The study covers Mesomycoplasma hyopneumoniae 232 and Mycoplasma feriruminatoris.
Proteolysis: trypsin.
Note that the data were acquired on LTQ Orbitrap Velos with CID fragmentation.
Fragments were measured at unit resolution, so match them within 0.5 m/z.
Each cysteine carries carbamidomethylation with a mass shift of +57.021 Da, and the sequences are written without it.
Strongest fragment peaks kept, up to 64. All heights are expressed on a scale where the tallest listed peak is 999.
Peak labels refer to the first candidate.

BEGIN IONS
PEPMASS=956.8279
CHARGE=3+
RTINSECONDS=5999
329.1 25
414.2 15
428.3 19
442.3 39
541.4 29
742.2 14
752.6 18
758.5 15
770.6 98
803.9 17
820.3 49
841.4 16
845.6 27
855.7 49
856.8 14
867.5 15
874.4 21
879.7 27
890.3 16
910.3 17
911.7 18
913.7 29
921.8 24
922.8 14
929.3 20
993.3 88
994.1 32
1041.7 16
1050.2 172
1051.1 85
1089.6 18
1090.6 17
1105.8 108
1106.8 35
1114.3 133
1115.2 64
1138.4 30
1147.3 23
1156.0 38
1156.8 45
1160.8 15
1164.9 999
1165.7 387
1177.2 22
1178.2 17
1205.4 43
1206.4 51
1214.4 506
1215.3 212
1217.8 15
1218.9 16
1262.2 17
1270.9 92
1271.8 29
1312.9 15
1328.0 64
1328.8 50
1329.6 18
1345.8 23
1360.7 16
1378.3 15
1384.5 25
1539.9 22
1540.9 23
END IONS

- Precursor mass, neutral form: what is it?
  Computed: 2867.462 Da. Method: (m/z − 1.00728) × 3.

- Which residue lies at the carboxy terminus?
  That is lysine (K).

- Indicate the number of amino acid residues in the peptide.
  Number of residues: 26.

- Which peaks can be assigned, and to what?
  845.6 y7; 1345.8 y11; 1539.9 y13; 820.3 y14++; 855.7 y15++; 993.3 y18++; 1050.2 y19++; 1114.3 y20++; 1164.9 y21++; 1214.4 y22++; 1270.9 y23++; 1328.0 y24++; 329.1 b3; 442.3 b4; 541.4 b5; 1177.2 b22-H2O++; 770.6 y13++ or b7; 1540.9 y13 isotope

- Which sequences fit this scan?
  ITNLVTQNAGFAVGHQQMLSLFTSYK 99%